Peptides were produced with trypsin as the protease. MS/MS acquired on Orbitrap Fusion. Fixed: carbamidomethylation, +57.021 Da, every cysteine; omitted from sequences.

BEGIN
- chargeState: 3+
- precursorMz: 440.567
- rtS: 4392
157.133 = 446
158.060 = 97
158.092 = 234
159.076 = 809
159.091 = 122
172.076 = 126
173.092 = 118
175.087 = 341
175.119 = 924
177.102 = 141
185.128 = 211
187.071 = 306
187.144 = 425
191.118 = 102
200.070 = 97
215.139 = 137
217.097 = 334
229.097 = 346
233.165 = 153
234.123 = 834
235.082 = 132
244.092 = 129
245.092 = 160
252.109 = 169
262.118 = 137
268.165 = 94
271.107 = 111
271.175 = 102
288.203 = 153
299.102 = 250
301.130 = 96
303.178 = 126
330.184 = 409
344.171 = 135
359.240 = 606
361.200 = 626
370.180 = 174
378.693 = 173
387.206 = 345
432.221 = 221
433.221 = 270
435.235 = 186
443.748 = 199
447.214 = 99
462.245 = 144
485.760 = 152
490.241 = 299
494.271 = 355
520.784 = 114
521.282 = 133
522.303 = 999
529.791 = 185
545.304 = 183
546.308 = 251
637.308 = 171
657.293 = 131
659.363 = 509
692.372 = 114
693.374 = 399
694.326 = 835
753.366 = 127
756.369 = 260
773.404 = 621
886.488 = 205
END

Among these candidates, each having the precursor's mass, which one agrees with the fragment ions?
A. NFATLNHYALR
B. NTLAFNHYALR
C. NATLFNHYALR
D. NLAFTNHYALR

Choice A (NFATLNHYALR). Compare the matched b and y ions: 13 for A, 8 for B, 8 for C and 8 for D.

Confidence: almost certain
Peak annotations: 175.12 [y1]; 288.20 [y2]; 359.24 [y3]; 522.30 [y4]; 659.36 [y5]; 330.18 [y5(2+)]; 773.40 [y6]; 387.21 [y6(2+)]; 886.49 [y7]; 443.75 [y7(2+)]; 494.27 [y8(2+)]; 529.79 [y9(2+)]; 262.12 [b2]; 158.09 [y1-NH3]; 271.18 [y2-NH3]; 378.69 [y6-NH3(2+)]; 435.24 [y7-NH3(2+)]; 485.76 [y8-NH3(2+)]; 520.78 [y9-H2O(2+)]; 521.28 [y9-NH3(2+)]; 245.09 [b2-NH3]; 234.12 [a2]; 157.13 [int. AL-CO]; 173.09 [int. AT]; 185.13 [int. AL]; 187.14 [int. TL-CO]; 215.14 [int. TL]; 252.11 [int. NH]; 301.13 [int. HY]
Probably mixed in: DAGFEWR [z=2] - 187.07 [b2]; 244.09 [b3]; 361.20 [y2]; 490.24 [y3]; 637.31 [y4]; 694.33 [y5]